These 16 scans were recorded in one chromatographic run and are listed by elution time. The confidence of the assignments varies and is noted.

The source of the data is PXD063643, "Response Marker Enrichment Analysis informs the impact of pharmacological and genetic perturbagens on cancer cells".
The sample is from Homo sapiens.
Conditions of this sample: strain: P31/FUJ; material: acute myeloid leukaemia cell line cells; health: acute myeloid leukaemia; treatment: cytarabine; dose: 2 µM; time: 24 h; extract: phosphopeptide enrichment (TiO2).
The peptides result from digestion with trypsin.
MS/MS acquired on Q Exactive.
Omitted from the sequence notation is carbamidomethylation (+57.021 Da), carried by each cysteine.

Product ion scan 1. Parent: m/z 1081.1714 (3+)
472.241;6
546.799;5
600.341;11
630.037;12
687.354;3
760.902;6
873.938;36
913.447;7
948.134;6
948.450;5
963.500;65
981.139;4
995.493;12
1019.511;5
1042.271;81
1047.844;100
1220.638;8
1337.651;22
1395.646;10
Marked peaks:
- y5+, 600.341
- y13++, 760.902
- y15++, 873.938
- y8+, 963.500
- y18++, 995.493
- y10+, 1220.638
- y24++, 1337.651
Top candidate: S[Phospho]NVVSPTKNEDN[Deamidated]GAPENSVEKPHEKPEAR picked at isotope +1 - 60%; or SNVVS[Phospho]PTKNEDNGAPENSVEKPHEKPEAR picked at isotope +2 - 20%; or S[Phospho]NVVSPTKNEDNGAPENSVEKPHEKPEAR picked at isotope +2 - 5%; or something else - 15%
Protein match: La-related protein 4 (LARP4, Q71RC2); Position in protein: 643-671; Neutral mass: 3240.492 Da (M+1 peak)

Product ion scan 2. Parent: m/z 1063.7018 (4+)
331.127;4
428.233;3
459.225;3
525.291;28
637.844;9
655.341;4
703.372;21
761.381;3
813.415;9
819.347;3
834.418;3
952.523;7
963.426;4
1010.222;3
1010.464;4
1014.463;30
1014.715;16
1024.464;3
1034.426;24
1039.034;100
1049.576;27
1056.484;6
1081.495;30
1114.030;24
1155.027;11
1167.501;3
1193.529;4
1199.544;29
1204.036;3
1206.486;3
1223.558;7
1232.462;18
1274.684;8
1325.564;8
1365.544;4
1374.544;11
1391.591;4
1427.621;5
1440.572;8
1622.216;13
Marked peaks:
- b4+, 331.127
- y7++, 428.233
- b5+, 459.225
- y9++, 525.291
- y11++, 637.844
- b7+, 655.341
- y12++, 703.372
- b9+, 813.415
- y14++, 834.418
- y8+, 952.523
- y9+, 1049.576
- y18++, 1056.484
- y20-H3PO4++, 1155.027
- y20++, 1204.036
- y21-H3PO4++, 1223.558
- y11+, 1274.684
- b26-H3PO4++, 1374.544
- b15+, 1427.621
Top candidate: GSGEKPVSAPGDDTES[Phospho]LHS[Phospho]QGEEEFDMPQPPHGHVLHR picked at isotope +1 - 70%; or GSGEKPVSAPGDDT[Phospho]ESLHS[Phospho]QGEEEFDMPQPPHGHVLHR picked at isotope +1 - 15%; or something else - 15%
Protein match: TP53-binding protein 1 (TP53BP1, Q12888); Position in protein: 1201-1238; Neutral mass: 4250.778 Da (M+1 peak)

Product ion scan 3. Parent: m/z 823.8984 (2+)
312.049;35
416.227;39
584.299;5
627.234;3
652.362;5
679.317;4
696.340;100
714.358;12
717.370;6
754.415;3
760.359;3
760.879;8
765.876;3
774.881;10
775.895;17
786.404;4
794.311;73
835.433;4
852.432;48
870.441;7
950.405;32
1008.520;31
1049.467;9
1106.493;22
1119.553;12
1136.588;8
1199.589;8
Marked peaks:
- y4+, 416.227
- y8-H3PO4+, 696.340
- b8+, 754.415
- y8+, 794.311
- y10-H3PO4+, 852.432
- y10+, 950.405
- y12-H3PO4+, 1008.520
- y11+, 1049.467
- y12+, 1106.493
- y13-H3PO4+, 1136.588
Top candidate: LGIEQGVGVPGGS[Phospho]PGSR - 90%
Modifications: phosphorylation on S13; Protein match: Protein unc-13 homolog D (UNC13D, Q70J99); Position in protein: 138-154; Neutral mass: 1645.782 Da

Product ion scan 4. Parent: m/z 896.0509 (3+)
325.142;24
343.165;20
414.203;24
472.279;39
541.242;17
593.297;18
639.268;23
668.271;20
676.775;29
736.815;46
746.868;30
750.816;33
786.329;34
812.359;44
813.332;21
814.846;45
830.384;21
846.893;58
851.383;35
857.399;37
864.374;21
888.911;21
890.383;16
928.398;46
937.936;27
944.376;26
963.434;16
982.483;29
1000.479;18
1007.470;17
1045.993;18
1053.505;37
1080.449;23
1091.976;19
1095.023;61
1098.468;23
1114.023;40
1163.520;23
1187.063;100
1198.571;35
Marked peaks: none
Top candidate: no confident match
Neutral mass: 2685.131 Da

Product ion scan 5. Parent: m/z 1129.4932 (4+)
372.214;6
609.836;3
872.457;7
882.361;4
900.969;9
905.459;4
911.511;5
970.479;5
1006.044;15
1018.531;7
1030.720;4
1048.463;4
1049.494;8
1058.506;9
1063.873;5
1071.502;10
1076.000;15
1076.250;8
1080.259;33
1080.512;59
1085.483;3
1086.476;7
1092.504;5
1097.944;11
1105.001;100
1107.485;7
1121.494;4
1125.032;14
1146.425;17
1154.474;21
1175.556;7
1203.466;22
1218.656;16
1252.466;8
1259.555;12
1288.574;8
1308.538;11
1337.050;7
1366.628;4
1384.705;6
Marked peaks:
- y10++, 609.836
- y15++, 872.457
- y16++, 900.969
- y7+, 905.459
- y18++, 1006.044
- y8+, 1018.531
- b10+, 1086.476
- b22-H3PO4++, 1203.466
- y10+, 1218.656
- b22++, 1252.466
- b24-H3PO4++, 1308.538
- b25-H3PO4++, 1337.050
Top candidate: KGAAEEEQQDS[Phospho]GS[Phospho]EPRGDEDDIPLGPQSNVSLLDQHQHLK picked at isotope +1 - 60%; or something else - 40%
Neutral mass: 4513.944 Da (M+1 peak)

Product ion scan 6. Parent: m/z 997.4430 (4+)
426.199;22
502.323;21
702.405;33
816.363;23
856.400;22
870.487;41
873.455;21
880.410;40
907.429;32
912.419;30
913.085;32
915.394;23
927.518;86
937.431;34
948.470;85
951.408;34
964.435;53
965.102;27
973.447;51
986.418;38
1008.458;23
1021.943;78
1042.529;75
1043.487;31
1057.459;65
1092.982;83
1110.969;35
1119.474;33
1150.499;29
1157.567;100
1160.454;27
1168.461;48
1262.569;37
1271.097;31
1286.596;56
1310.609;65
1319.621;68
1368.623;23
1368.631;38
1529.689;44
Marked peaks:
- y4+, 502.323
- y6+, 702.405
- y8+, 870.487
- b15++, 915.394
- y9+, 927.518
- b17-H3PO4++, 937.431
- b17++, 986.418
- b19-H3PO4++, 1008.458
- b18++, 1021.943
- y10+, 1042.529
- y22++, 1043.487
- b19++, 1057.459
- b20++, 1092.982
- y11+, 1157.567
- y12+, 1286.596
- y15+, 1529.689
Top candidate: FKRPQFS[Phospho]PTGDCQAEAAAAANGTGGEEDDGPAAELLEK picked at isotope +1 - 60%; or FKRPQFS[Phospho]PTGDCQAEAAAAAN[Deamidated]GTGGEEDDGPAAELLEK - 25%; or FKRPQFSPT[Phospho]GDCQAEAAAAANGTGGEEDDGPAAELLEK picked at isotope +1 - 10%
Protein match: HEAT repeat-containing protein 3 (HEATR3, Q7Z4Q2); Position in protein: 9-46; Neutral mass: 3985.743 Da (M+1 peak)

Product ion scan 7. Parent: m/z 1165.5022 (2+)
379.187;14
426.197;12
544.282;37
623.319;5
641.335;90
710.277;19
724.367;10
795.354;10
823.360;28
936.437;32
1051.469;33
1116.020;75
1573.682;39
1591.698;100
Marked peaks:
- y5+, 544.282
- y6-H2O+, 623.319
- y6+, 641.335
- b6+, 710.277
- y7-H3PO4+, 724.367
- b7+, 823.360
- b8+, 936.437
- b9+, 1051.469
- b14-H3PO4+, 1591.698
Top candidate: HEDEQALLDQNSQT[Phospho]PPPSPF - 60%; or HEDEQALLDQNS[Phospho]QTPPPSPF - 30%
Protein match: E3 ubiquitin-protein ligase MYCBP2 (MYCBP2, O75592); Position in protein: 2670-2689; Neutral mass: 2328.990 Da

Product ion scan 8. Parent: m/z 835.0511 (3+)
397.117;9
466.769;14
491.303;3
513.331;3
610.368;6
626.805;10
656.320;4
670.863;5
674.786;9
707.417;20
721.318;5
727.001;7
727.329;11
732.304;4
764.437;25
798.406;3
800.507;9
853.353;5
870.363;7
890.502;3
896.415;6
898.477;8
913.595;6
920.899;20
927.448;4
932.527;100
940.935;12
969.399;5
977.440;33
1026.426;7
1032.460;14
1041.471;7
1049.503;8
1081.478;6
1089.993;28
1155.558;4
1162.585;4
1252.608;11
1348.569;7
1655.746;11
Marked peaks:
- y11++, 626.805
- y7+, 798.406
- y8+, 927.448
- y9-NH3+, 1041.471
- y10+, 1155.558
- y11+, 1252.608
- b13+, 1348.569
Top candidate: TIPGVTS[Phospho]PSSDEPPMEASQSHLR - 30%; or TIPGVTSPSS[Phospho]DEPPMEASQSHLR - 10%; or TIPGVTSPS[Phospho]SDEPPMEASQSHLR - 10%; or TIPGVT[Phospho]SPSSDEPPMEASQSHLR - 5%; or something else - 45%
Neutral mass: 2502.131 Da

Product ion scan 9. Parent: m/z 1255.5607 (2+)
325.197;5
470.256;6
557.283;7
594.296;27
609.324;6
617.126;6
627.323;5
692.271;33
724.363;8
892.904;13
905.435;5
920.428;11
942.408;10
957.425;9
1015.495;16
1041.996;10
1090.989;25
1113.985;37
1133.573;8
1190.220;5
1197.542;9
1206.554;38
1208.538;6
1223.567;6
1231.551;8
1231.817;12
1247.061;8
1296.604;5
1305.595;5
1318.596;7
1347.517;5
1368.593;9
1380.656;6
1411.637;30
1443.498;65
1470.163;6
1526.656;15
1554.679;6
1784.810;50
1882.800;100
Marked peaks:
- y4+, 470.256
- b6-H2O+, 609.324
- b6+, 627.323
- y7-H3PO4+, 724.363
- y16-H3PO4++, 892.904
- b13+, 1411.637
- b16-NH3+, 1784.810
- y16+, 1882.800
Top candidate: LSEPSLPIEDSQDLYNAS[Phospho]PEPK picked at isotope +1 - 55%; or something else - 45%
Neutral mass: 2509.107 Da (M+1 peak)

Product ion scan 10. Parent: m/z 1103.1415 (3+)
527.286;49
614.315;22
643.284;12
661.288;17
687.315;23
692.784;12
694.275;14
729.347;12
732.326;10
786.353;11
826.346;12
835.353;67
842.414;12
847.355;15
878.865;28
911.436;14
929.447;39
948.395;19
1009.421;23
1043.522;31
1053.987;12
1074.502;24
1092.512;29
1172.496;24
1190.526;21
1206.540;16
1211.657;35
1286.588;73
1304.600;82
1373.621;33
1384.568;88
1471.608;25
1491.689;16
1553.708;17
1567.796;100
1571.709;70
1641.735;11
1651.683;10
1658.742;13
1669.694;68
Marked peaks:
- y5+, 527.286
- y6+, 614.315
- internal PTSPDY, 661.288
- y13-H3PO4++, 687.315
- y12++, 692.784
- y7+, 729.347
- y15-H3PO4++, 786.353
- y15-H2O++, 826.346
- y15++, 835.353
- y8+, 842.414
- y16++, 878.865
- y9-H3PO4+, 911.436
- y9+, 1009.421
- y10-H3PO4+, 1074.502
- y10+, 1172.496
- b11+, 1206.540
- y12-H3PO4+, 1286.588
- y13-H3PO4+, 1373.621
- y12+, 1384.568
- y13+, 1471.608
- y15-H3PO4+, 1571.709
- y15-H2O+, 1651.683
- y16-H3PO4+, 1658.742
- y15+, 1669.694
Top candidate: ALSEEM[Oxidation]ADTLEEGSASPTSPDYS[Phospho]LDSPGPEK picked at isotope +1 - 90%
Modifications: oxidation on M6 and phosphorylation on S23; Protein match: SAM and SH3 domain-containing protein 3 (SASH3, O75995); Position in protein: 95-125; Neutral mass: 3306.403 Da (M+1 peak)

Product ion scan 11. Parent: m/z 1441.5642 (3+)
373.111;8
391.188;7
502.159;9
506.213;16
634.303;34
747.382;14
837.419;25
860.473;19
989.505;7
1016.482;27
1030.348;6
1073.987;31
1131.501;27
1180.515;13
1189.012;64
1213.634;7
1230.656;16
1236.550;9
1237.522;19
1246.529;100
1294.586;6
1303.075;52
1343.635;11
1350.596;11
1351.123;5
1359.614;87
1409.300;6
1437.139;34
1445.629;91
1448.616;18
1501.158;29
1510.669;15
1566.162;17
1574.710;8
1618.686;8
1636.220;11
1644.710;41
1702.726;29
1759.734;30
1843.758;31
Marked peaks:
- y3+, 391.188
- y4+, 506.213
- y5+, 634.303
- y6+, 747.382
- y7+, 860.473
- y8+, 989.505
- y10-NH3+, 1213.634
- y10+, 1230.656
- y25-NH3++, 1445.629
Top candidate: MESEGGADDS[Phospho]VEEGDLLCDDDNEDQGDN[Deamidated]QLELIKDDEK - 20%; or MESEGGADDS[Phospho]VEEGDLLCDDDNEDQGDNQLELIKDDEK picked at isotope +1 - 10%; or MES[Phospho]EGGADDSVEEGDLLCDDDNEDQGDNQLELIKDDEK picked at isotope +1 - 10%; or MESEGGADDS[Phospho]VEEGDLLCDDDN[Deamidated]EDQGDNQLELIKDDEK - 10%; or something else - 50%
Neutral mass: 4321.671 Da

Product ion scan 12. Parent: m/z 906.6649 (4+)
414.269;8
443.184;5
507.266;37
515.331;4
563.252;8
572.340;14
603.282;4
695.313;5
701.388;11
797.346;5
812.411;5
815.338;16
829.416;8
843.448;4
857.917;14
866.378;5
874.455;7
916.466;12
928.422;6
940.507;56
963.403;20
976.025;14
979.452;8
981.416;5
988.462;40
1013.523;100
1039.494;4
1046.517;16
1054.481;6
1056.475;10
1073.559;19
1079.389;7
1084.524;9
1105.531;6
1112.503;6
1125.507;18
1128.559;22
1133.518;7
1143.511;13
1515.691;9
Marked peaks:
- y10++, 507.266
- y6+, 572.340
- y7+, 701.388
- y8-NH3+, 812.411
- b8+, 815.338
- y9+, 916.466
- b9+, 928.422
- y10+, 1013.523
- b10+, 1056.475
- b11-H2O+, 1125.507
- y11+, 1128.559
- b11+, 1143.511
Top candidate: EVDPSTGELQSLQM[Oxidation]PES[Phospho]EGPSSLDPSQEGPTGLK picked at isotope +1 - 30%; or EVDPSTGELQSLQM[Oxidation]PESEGPSS[Phospho]LDPSQEGPTGLK picked at isotope +1 - 30%; or EVDPSTGELQSLQM[Oxidation]PESEGPS[Phospho]SLDPSQEGPTGLK picked at isotope +1 - 25%; or EVDPSTGELQS[Phospho]LQM[Oxidation]PESEGPSSLDPSQEGPTGLK picked at isotope +1 - 5%
Protein match: Sequestosome-1 (SQSTM1, Q13501); Position in protein: 345-378; Neutral mass: 3622.630 Da (M+1 peak)

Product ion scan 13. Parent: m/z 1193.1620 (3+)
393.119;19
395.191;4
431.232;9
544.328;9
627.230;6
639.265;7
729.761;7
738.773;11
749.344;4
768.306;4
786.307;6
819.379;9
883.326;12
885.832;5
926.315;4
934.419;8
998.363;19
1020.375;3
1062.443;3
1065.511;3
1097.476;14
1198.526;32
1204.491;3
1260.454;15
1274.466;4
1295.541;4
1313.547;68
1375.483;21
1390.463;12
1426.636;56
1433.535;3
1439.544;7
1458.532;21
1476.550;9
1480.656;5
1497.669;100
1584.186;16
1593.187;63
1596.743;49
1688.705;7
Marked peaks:
- y3+, 431.232
- y4+, 544.328
- y6+, 819.379
- y7+, 934.419
- b10-H2O+, 1062.443
- y8+, 1097.476
- y9-H2O+, 1260.454
- y10-H3PO4+, 1295.541
- y10-H2O+, 1375.483
- b13-H2O+, 1439.544
- y27-H3PO4++, 1584.186
- y28-NH3++, 1688.705
Top candidate: SPQPPAEEDEDDFDDTLVAIDT[Phospho]YN[Deamidated]CDLHFK - 40%; or S[Phospho]PQPPAEEDEDDFDDTLVAIDTYNCDLHFK picked at isotope +1 - 20%; or something else - 40%
Neutral mass: 3576.464 Da

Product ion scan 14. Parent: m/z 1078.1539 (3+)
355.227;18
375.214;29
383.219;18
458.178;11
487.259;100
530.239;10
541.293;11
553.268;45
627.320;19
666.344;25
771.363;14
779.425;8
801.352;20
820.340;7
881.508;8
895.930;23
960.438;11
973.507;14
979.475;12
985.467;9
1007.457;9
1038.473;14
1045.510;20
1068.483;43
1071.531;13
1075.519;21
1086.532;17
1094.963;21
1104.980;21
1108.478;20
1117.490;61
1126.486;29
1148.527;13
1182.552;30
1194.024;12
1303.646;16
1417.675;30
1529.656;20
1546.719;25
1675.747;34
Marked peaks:
- y9++, 487.259
- y5+, 553.268
- y6+, 666.344
- b7-H3PO4+, 771.363
- y7+, 779.425
- y17++, 960.438
- y9+, 973.507
- prec-H3PO4+++, 1045.510
- b10-H3PO4+, 1086.532
- y21++, 1182.552
- y13+, 1417.675
- y14+, 1546.719
- y15+, 1675.747
Top candidate: T[Phospho]VSLCDITITQ[Deamidated]MLEEDSNQGHLIGDFSK - 40%; or TVS[Phospho]LCDITITQMLEEDSNQGHLIGDFSK picked at isotope +1 - 20%; or T[Phospho]VSLCDITITQMLEEDSNQGHLIGDFSK picked at isotope +1 - 10%; or TVSLCDIT[Phospho]ITQMLEEDSNQGHLIGDFSK picked at isotope +1 - 10%; or something else - 20%
Protein match: M-phase inducer phosphatase 3 (CDC25C, P30307); Position in protein: 261-288; Neutral mass: 3231.440 Da

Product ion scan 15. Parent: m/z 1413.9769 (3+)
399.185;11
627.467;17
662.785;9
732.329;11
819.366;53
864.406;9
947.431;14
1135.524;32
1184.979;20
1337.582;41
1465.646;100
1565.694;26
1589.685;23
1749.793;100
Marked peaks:
- y6+, 732.329
- y7+, 819.366
- y8+, 947.431
- y11+, 1337.582
- y12+, 1465.646
- y15+, 1749.793
Top candidate: GPLPS[Phospho]PTAGLEESSGQGPSS[Phospho]PVALLGQVQDFQQSAECQPK picked at isotope +1 - 25%; or GPLPS[Phospho]PTAGLEESSGQGPS[Phospho]SPVALLGQVQDFQQSAECQPK picked at isotope +1 - 5%; or GPLPSPTAGLEES[Phospho]SGQGPSS[Phospho]PVALLGQVQDFQQSAECQPK picked at isotope +1 - 5%; or GPLPSPTAGLEESSGQGPS[Phospho]S[Phospho]PVALLGQVQDFQQSAECQPK picked at isotope +1 - 5%; or something else - 60%
Neutral mass: 4238.909 Da (M+1 peak)

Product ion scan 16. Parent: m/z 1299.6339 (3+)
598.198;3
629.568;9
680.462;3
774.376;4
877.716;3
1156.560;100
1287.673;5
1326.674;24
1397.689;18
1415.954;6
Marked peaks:
- y7+, 774.376
- y11+, 1156.560
- y13+, 1326.674
- y14+, 1397.689
Top candidate: ASVLSQMSFASQSMPTIPALALS[Phospho]VAGIPGLDEANTSPR picked at isotope +2 - 15%; or ASVLSQMSFASQS[Phospho]MPTIPALALSVAGIPGLDEANTSPR picked at isotope +2 - 10%; or ASVLSQMSFASQSMPT[Phospho]IPALALSVAGIPGLDEANTSPR picked at isotope +2 - 10%; or ASVLS[Phospho]QMSFASQSMPTIPALALSVAGIPGLDEANTSPR picked at isotope +2 - 5%; or something else - 60%
Neutral mass: 3895.880 Da (M+2 peak)